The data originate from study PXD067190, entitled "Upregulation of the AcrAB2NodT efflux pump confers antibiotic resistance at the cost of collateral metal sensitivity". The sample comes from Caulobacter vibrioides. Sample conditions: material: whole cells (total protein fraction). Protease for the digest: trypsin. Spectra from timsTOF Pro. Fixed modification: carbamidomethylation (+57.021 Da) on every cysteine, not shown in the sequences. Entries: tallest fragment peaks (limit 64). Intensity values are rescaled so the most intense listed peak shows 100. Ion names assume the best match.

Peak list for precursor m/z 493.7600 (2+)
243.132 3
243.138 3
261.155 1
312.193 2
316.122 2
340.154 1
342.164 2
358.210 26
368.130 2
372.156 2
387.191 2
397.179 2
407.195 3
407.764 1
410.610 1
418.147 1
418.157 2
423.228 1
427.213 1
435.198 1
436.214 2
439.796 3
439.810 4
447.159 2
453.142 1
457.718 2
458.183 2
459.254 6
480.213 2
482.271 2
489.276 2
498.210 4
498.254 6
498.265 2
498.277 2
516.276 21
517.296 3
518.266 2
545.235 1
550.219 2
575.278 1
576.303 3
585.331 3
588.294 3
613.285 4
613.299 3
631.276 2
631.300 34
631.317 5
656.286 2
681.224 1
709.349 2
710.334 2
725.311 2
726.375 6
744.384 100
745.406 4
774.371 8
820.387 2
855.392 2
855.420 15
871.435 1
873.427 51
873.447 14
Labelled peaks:
744.384: y7
873.427: y8
631.300: y6
358.210: y3
516.276: y5
855.420: y8-H2O
459.254: y4
243.132: b2
613.299: y6-H2O
498.265: y5-H2O
261.155: y2
Leading candidate: IELDGTPNK
Estimated confidence: firm
Formula: C42H71N11O16 | Theoretical neutral mass: 985.5080 Da | Bond coverage: 7 of 8 | Protein match: Enolase (eno, Q9A7J9) | Organism: Caulobacter vibrioides | Precursor neutral mass: 985.505 Da | Cleavage: one end was not made by the enzyme